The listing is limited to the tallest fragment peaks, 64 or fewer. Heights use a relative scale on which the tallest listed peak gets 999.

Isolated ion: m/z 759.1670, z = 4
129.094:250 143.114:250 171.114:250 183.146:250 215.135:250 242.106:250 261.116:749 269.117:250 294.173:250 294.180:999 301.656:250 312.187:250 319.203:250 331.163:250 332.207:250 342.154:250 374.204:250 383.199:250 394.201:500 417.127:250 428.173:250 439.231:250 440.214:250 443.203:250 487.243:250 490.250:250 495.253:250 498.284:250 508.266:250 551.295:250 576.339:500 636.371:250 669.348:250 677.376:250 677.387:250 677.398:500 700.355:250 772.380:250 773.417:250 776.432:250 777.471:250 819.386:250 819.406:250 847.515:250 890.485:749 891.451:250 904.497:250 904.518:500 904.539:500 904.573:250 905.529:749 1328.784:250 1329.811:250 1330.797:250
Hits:
#1 LLM(+15.99)DTAGTAPYVQGTAVPITLGAVTSAVATK (confidence 60%)
#2 another sequence or form (confidence 40%)
Observed mass: 3032.639 Da
Explained peaks: 319.20 = y3; 576.34 = y6; 677.39 = y7; 904.52 = y10; 1328.78 = y14; 374.20 = b3; 819.39 = b8

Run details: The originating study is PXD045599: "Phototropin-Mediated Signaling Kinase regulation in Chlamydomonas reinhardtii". The biological material was derived from Chlamydomonas reinhardtii. Proteins were digested with trypsin. Acquisition was done on TripleTOF 5600.